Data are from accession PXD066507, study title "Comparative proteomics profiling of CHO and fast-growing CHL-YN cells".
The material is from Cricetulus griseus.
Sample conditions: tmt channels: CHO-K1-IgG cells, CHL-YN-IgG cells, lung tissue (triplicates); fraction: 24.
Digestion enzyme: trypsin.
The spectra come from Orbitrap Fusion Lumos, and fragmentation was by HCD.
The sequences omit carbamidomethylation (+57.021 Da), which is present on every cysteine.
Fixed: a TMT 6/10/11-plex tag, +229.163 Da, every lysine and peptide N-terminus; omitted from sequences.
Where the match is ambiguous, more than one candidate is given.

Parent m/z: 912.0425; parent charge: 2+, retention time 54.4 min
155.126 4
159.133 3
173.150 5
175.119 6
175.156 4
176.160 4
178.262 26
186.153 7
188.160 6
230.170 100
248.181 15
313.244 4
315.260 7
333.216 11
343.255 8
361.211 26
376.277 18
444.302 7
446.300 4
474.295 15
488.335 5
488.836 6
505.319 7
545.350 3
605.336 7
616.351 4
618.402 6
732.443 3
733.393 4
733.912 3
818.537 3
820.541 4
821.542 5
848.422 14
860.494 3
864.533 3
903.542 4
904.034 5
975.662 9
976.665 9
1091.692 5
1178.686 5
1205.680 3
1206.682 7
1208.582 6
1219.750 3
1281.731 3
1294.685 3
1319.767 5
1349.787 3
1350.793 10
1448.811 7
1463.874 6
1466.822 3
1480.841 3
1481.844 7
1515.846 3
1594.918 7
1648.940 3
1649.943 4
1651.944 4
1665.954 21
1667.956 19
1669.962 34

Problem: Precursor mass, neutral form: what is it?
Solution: 1822.070 Da, where the mass equals 2 times (m/z − 1.00728).

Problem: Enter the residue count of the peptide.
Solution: A total of 9 residues.

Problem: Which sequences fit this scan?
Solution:
  MIMQDKLEK | secure

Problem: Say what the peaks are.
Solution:
mz,ion
230.170,cleaved tag
333.216,a1
361.211,b1
376.277,y1
446.300,a2
474.295,b2
488.335,y4^2
488.836,y4^2+i
505.319,y2
605.336,b3
618.402,y3
733.393,b4
848.422,b5
975.662,y4
976.665,y4+i
1205.680,b6
1349.787,y7

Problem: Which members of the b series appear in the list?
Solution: b1, b2, b3, b4, b5 and b6.

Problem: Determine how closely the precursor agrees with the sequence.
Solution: Theoretical m/z 912.0405; mass error +2.2 ppm.